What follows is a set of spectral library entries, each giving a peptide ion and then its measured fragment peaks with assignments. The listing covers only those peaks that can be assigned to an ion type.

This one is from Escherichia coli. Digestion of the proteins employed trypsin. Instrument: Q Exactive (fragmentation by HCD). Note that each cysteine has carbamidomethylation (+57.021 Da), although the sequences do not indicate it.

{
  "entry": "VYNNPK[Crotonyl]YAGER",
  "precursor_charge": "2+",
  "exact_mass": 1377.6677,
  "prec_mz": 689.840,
  "MZ": [136.08,158.09,175.12,201.10,229.09,235.14,263.14,266.19,278.11,294.18,361.18,377.18,392.15,432.22,444.73,457.24,491.22,501.75,588.28,595.28,767.37,791.40,871.43,888.46,985.47,1002.50,1099.51,1116.54,1279.59],
  "y": [64.5,1.8,17.2,8.9,11.1,51.2,21.1,1.6,14.8,9.4,14.9,9.6,5.1,18.3,38.5,3.8,4.3,1.7,1.5,32.7,1.9,10.9,3.9,100.0,3.1,26.8,5.0,31.7,5.6],
  "ion": ["imm Y","y1-NH3","y1","internal NN-CO","internal NN","a2","b2","internal PK[Crotonyl]-CO","internal YN","internal PK[Crotonyl]","y3","b3","internal YNN","y4","y7++","internal PK[Crotonyl]Y","b4","y8++","b5","y5","b6-NH3","y6","y7-NH3","y7","y8-NH3","y8","y9-NH3","y9","y10"]
}
Conf.: 99%

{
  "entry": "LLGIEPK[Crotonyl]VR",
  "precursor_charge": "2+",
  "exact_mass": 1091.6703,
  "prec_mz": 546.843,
  "MZ": [102.06,143.12,158.09,171.11,175.12,199.18,215.14,227.18,243.13,256.20,266.19,274.19,284.20,294.18,300.15,339.70,393.25,413.24,550.33,567.36,678.39,696.40,809.49,866.51,979.59],
  "y": [1.0,19.3,1.1,7.3,16.9,61.1,3.3,22.3,3.4,1.0,1.6,1.8,22.3,8.1,5.5,3.3,2.0,1.9,8.0,65.0,4.2,34.4,6.7,100.0,7.7],
  "ion": ["imm E","internal LG-CO","y1-NH3","internal LG","y1","a2","internal IE-CO","b2","internal IE","a3","b3-H2O","y2","b3","internal PK[Crotonyl]","internal GIE","y5-H2O++","internal PK[Crotonyl]V","internal LGIE","y4-NH3","y4","y5-H2O","y5","y6","y7","y8"]
}
Conf.: 99%

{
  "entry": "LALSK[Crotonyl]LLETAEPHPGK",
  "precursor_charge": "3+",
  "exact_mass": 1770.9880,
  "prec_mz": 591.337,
  "MZ": [102.06,110.07,129.10,130.09,147.11,157.13,185.13,204.13,283.18,284.16,298.21,301.19,379.24,397.25,438.25,468.28,510.33,535.30,563.36,581.37,646.33,664.34,676.44,694.45,735.38,836.43,947.46,965.47,1078.56,1191.64],
  "y": [22.8,30.9,22.3,10.1,16.8,58.1,57.9,10.9,8.9,26.1,8.6,100.0,35.8,38.5,11.6,8.6,15.4,62.6,13.8,16.9,14.2,8.8,10.3,10.4,21.0,35.8,16.4,35.5,28.7,17.9],
  "ion": ["imm E","imm H","y1-H2O","y1-NH3","y1","a2","b2","y2","y3-H2O","y3-NH3","b3","y3","internal LSK[Crotonyl]-H2O","internal LSK[Crotonyl]","y4","internal ALSK[Crotonyl]","internal LSK[Crotonyl]L","y5","b5-H2O","b5","y6-H2O","y6","b6-H2O","b6","y7","y8","y9-H2O","y9","y10","y11"]
}
Conf.: 99%